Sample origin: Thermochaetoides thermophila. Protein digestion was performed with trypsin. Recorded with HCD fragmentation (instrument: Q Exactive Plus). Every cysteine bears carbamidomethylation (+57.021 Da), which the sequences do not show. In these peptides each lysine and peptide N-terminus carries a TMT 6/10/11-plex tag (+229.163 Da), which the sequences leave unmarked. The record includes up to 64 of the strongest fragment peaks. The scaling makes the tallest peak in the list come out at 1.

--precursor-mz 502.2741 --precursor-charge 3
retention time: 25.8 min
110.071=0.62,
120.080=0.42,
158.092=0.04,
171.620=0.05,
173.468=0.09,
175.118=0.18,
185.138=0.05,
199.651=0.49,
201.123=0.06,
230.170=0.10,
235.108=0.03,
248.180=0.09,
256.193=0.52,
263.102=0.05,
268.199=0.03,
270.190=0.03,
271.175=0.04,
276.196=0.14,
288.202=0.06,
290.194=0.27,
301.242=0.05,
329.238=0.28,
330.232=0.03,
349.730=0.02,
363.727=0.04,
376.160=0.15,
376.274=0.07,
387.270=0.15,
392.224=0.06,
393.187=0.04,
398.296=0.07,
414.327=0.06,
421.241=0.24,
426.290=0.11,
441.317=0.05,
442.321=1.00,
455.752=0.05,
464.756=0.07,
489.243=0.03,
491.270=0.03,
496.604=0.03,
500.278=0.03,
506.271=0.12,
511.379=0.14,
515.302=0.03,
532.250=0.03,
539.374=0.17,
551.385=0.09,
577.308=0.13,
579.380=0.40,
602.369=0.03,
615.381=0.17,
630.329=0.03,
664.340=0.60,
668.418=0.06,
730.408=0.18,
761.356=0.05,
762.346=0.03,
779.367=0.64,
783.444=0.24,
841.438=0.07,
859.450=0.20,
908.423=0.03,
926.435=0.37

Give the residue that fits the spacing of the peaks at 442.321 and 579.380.
The peaks are 137.059 apart, matching histidine (H) with residue mass 137.059.

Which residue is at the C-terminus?
Arginine (R)

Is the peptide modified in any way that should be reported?
Yes. To be listed: dioxidation on W9.

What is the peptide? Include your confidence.
- VLHFDSALW(diox)R | strong

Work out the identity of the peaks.
y1 (175.118), y2 (393.187), y3 (506.271), y4 (577.308), y5 (664.340), y6 (779.367), y7 (926.435), y8(2+) (532.250), b1 (329.238), b2 (442.321), b3 (579.380), b3(2+) (290.194), b4(2+) (363.727), b5(2+) (421.241), b6(2+) (464.756), b7(2+) (500.278), y1-17 (158.092), y2-17 (376.160), y3-17 (489.243), y6-18 (761.356), y6-17 (762.346), y7-18 (908.423), b6-18(2+) (455.752), b7-18(2+) (491.270), a1 (301.242), a2 (414.327), a3 (551.385), int(FD-28) (235.108), int(FD) (263.102), imm H (110.071), imm F (120.080), tag ion (230.170)

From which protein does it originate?
Protein transport protein SEC13 (SEC13, G0SA60, Chaetomium thermophilum), residues 261 to 270.

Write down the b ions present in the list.
b1, b2, b3, b4, b5, b6 and b7.